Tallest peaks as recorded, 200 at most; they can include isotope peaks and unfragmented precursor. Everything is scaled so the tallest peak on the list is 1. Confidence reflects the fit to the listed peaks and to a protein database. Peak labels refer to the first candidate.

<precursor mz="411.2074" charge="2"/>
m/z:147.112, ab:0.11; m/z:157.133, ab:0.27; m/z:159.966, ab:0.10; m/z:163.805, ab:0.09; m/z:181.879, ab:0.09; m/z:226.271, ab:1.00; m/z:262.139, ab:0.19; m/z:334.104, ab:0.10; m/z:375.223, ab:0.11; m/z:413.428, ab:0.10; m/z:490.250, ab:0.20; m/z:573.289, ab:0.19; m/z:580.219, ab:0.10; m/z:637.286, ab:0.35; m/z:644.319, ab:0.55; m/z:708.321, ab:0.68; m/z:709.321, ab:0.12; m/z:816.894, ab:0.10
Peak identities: 147.112 y1 +K, 262.139 y2 +D, 375.223 y3 +L, 490.250 y4 +D, 637.286 y5 +M(ox), 708.321 y6 +A, 573.289 y5-64, 644.319 y6-64, 157.133 a2, 334.104 internal-AM(ox)D, 709.321 y6 iso1
Possible identities:
1) IAM(ox)DLDK [0.99]
Modified residues: oxidation on M3; Chemical formula: C34H60N8O13S; Monoisotopic mass: 820.4001 Da; Mass error: +0.2 ppm; Bond coverage: 6 of 6; Protein: Carbamoyl phosphate synthase arginine-specific large chain, chloroplastic (CHLRE_08g358580v5, A0A2K3DGA4); Neutral mass: 820.400 Da; Order taken from the database: none

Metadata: Species listed for the study: Synechocystis sp. PCC 6803 and Chlamydomonas reinhardtii. Sample conditions: extract: co-immunoprecipitation eluate, in-gel trypsin digest. Proteins were cut into peptides with trypsin. Fragmentation was done with HCD.